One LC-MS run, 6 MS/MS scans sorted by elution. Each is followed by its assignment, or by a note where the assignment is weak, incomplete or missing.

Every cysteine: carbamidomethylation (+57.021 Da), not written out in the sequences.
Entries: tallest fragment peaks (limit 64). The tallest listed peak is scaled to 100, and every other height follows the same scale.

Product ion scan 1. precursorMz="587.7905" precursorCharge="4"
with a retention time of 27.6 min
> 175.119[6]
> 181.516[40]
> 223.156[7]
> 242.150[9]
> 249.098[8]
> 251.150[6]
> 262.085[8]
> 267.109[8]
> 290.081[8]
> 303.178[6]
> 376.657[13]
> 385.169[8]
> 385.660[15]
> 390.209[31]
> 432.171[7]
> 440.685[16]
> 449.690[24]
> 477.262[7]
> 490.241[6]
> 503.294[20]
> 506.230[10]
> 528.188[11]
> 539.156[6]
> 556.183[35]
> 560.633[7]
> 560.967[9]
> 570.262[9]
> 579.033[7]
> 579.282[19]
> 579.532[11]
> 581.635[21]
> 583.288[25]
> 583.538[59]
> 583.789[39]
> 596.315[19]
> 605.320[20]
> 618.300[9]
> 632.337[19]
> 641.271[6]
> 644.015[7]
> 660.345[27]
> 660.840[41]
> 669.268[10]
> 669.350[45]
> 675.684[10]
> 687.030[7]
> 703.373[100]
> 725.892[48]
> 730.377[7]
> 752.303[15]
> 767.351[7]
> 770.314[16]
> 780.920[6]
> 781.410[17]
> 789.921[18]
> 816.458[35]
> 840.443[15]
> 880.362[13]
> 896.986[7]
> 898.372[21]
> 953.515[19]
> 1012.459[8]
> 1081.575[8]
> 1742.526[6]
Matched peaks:
* 175.119 = y1
* 303.178 = y2
* 390.209 = y3
* 503.294 = y4
* 632.337 = y5
* 703.373 = y6
* 816.458 = y7
* 953.515 = y8
* 477.262 = y8++
* 1081.575 = y9
* 605.320 = y10++
* 669.350 = y11++
* 725.892 = y12++
* 789.921 = y13++
* 840.443 = y14++
* 560.633 = y14+++
* 896.986 = y15++
* 644.015 = y16+++
* 687.030 = y17+++
* 290.081 = b2
* 556.183 = b4
* 669.268 = b5
* 770.314 = b6
* 385.660 = b6++
* 898.372 = b7
* 449.690 = b7++
* 506.230 = b8++
* 570.262 = b9++
* 596.315 = y10-H2O++
* 660.345 = y11-H2O++
* 660.840 = y11-NH3++
* 780.920 = y13-H2O++
* 781.410 = y13-NH3++
* 752.303 = b6-H2O
* 376.657 = b6-H2O++
* 880.362 = b7-H2O
* 440.685 = b7-H2O++
* 262.085 = a2
* 528.188 = a4
* 641.271 = a5
* 583.288 = prec-H2O++++
* 583.538 = prec-NH3++++
* 223.156 = internal-HL-CO
* 242.150 = internal-QL
* 249.098 = internal-EH-H2O
* 251.150 = internal-HL
* 267.109 = internal-EH
* 560.967 = y14+++ 13C
* 583.789 = prec-NH3++++ 13C
Potential peptides:
1. CEEHLTQLQQQHIAEISQR (99%)
Species: Chlamydomonas reinhardtii

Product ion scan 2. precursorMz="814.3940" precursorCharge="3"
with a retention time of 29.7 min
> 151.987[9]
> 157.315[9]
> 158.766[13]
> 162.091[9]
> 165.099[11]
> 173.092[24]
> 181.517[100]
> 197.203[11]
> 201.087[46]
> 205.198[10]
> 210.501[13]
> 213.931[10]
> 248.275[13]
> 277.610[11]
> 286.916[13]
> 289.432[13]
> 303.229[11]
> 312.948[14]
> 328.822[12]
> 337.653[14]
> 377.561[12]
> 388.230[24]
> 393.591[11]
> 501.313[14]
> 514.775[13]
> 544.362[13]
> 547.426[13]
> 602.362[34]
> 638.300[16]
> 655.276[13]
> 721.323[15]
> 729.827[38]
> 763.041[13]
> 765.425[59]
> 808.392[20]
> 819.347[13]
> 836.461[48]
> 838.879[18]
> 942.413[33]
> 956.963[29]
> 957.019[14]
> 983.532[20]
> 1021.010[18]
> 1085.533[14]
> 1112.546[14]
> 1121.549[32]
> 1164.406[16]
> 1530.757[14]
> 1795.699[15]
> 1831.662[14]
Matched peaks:
* 388.230 = y4
* 501.313 = y5
* 602.362 = y6
* 765.425 = y7
* 836.461 = y8
* 983.532 = y9
* 956.963 = y17++
* 1021.010 = y18++
* 1085.533 = y19++
* 201.087 = b2
* 729.827 = b13++
* 838.879 = b15++
* 173.092 = a2
* 808.392 = prec-H2O+++
Potential peptides:
1. AEAEKEREQGQSDFAYTIAAAR (90%)
Species: Chlamydomonas reinhardtii

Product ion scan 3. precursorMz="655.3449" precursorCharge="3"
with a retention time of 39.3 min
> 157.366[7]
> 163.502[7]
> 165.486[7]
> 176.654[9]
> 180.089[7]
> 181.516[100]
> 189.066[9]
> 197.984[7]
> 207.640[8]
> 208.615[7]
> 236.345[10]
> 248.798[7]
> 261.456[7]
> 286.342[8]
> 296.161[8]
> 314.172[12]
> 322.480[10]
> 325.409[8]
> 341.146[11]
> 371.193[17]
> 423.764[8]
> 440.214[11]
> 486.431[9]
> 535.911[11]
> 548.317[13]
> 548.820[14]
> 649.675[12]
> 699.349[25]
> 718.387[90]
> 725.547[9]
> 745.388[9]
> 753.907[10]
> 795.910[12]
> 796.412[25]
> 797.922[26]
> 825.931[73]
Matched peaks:
* 548.317 = y11++
* 718.387 = y15++
* 753.907 = y16++
* 825.931 = y18++
* 314.172 = b3
* 371.193 = b4
* 745.388 = y16-NH3++
* 296.161 = b3-H2O
* 440.214 = b5-H2O
* 649.675 = prec-NH3+++
* 341.146 = internal-PGAD
* 548.820 = y11++ 13C
Potential peptides:
1. [Acetyl]-ASIGSAPGADPLRPSANAAAK (90%)
Species: Chlamydomonas reinhardtii

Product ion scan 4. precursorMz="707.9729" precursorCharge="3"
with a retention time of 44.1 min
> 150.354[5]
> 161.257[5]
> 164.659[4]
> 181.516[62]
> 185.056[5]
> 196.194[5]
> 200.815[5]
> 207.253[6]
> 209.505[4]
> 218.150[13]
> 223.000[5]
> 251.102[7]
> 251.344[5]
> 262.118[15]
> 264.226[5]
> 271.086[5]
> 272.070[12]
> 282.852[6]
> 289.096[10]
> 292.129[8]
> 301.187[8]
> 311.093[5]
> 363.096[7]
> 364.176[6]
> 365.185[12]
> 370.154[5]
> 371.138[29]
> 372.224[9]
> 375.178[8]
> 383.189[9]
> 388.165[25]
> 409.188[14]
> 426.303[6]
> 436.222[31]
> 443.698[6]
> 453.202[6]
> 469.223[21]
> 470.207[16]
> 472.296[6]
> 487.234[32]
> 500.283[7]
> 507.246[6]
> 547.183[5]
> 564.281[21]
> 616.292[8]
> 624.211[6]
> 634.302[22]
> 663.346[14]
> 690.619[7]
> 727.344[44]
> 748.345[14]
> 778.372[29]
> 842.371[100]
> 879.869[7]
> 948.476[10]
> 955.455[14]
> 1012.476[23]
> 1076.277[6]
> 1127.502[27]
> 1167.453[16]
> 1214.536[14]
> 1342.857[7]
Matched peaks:
* 218.150 = y2
* 365.185 = y3
* 436.222 = y4
* 564.281 = y5
* 727.344 = y6
* 364.176 = y6++
* 842.371 = y7
* 955.455 = y8
* 1012.476 = y9
* 1127.502 = y10
* 1214.536 = y11
* 289.096 = b2
* 388.165 = b3
* 487.234 = b4
* 634.302 = b5
* 748.345 = b6
* 1167.453 = b10
* 301.187 = y3-CH4SO
* 372.224 = y4-CH4SO
* 500.283 = y5-CH4SO
* 663.346 = y6-CH4SO
* 778.372 = y7-CH4SO
* 948.476 = y9-CH4SO
* 271.086 = b2-H2O
* 272.070 = b2-NH3
* 370.154 = b3-H2O
* 371.138 = b3-NH3
* 469.223 = b4-H2O
* 470.207 = b4-NH3
* 616.292 = b5-H2O
* 262.118 = internal-FN
* 292.129 = internal-YQ
* 363.096 = internal-CSD
Potential peptides:
1. QCVVFNCSDGLDYQAM[Oxidation]AK (99%)

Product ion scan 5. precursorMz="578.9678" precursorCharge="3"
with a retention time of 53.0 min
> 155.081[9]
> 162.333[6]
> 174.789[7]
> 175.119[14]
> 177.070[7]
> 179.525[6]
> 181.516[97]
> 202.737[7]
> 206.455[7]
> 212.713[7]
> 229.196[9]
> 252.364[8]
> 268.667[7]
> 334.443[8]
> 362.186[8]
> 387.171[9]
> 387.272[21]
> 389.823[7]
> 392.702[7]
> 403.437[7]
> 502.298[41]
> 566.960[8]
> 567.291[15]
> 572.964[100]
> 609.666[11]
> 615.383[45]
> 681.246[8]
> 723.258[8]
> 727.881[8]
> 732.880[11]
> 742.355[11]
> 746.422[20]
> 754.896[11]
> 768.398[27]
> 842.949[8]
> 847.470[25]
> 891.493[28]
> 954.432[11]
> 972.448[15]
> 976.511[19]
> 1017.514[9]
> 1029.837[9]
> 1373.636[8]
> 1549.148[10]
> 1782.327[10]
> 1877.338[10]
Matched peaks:
* 175.119 = y1
* 387.272 = y3
* 502.298 = y4
* 615.383 = y5
* 746.422 = y6
* 847.470 = y7
* 976.511 = y8
* 732.880 = y12++
* 768.398 = y13++
* 742.355 = b7-NH3
* 972.448 = b9-NH3
* 572.964 = prec-H2O+++
Potential peptides:
1. QAACSKLETMLDVIR (99%)
Species: Chlamydomonas reinhardtii

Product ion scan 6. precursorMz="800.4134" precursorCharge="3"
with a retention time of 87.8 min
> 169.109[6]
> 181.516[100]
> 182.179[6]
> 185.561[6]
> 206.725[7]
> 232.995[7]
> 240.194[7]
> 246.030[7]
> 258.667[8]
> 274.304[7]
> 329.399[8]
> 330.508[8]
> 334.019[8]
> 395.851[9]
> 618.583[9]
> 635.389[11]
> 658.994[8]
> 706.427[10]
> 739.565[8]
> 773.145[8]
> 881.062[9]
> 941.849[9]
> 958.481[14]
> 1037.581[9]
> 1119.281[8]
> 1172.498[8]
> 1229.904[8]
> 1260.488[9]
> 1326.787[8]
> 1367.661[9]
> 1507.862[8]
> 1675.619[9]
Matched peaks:
* 635.389 = y5
* 958.481 = y7
* 706.427 = b6
* 1037.581 = b9
Potential peptides:
1. IKGFFLPFSMTTAYCTVLFR (60%)
2. anything else (40%)

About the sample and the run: The origin of the sample is Chlamydomonas reinhardtii. Deciliated cilia cross-linked in situ with 1 mM DSSO, acetone precipitated, reduced, alkylated, digested with trypsin/LysC, C18 desalted, fractionated by Superdex 30 size exclusion chromatography; Orbitrap Eclipse LC-MS with FAIMS at several compensation voltages. Sample details: strain: CC-4422 (dhc1b-3, mt+); genotype: dhc1b-3 temperature-sensitive dynein-2 heavy chain mutant; material: cilia; treatment: 34 °C for 10 hours, in situ DSSO cross-linking; medium: Tris-acetate-phosphate (TAP); extract: DSSO cross-linked peptides, size exclusion chromatography fraction; fraction: SEC C4. The protein sample was treated with trypsin for digestion. MS used: Orbitrap Eclipse.